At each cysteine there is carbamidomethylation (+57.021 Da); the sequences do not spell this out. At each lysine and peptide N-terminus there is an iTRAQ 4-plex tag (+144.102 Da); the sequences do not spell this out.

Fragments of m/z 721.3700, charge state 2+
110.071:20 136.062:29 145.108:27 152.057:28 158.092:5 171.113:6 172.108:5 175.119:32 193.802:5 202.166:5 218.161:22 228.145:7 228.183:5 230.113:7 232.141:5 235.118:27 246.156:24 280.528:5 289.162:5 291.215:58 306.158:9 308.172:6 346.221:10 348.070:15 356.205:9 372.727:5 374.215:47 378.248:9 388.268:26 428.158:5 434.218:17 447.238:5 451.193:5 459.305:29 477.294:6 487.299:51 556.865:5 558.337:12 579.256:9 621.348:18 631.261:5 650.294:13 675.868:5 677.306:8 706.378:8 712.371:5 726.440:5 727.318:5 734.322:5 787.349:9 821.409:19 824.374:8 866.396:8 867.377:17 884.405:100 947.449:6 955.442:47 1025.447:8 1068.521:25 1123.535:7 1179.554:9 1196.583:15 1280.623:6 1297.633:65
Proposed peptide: TQLAPHSEQMR
Estimated confidence: confident
Modifications: only the fixed ones | Elemental formula: C57[13C]3H100N19[15N]O19S | Matched intensity: 58% | Cleavages seen: 9 of 10 | Protein: Apolipoprotein A-I (Apoa1, Q00623) | Position in protein: 184-194 | Organism: Mus musculus
Peak annotations: imm(H) 110.07, cleaved tag 145.11, y1-NH3 158.09, y1 175.12, a1 218.16, int PH 235.12, b1 246.16, y2 306.16, a2 346.22, b2-H2O 356.21, b2 374.22, y3 434.22, int PHSE 451.19, a3 459.31, b3 487.30, b4 558.34, int PHSEQ 579.26, y5 650.29, p-H2O^2 712.37, y6 787.35, y7-H2O 866.40, y7-NH3 867.38, y7 884.41, y8 955.44, y9 1068.52, y10-NH3 1179.55, y10 1196.58

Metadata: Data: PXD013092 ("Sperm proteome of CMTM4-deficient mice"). This sample is of Mus musculus origin. Sample details: material: sperm; itraq mix: Cmtm4 knockout and wild type. The peptides come from proteins digested with trypsin. The measurements were made on Q Exactive.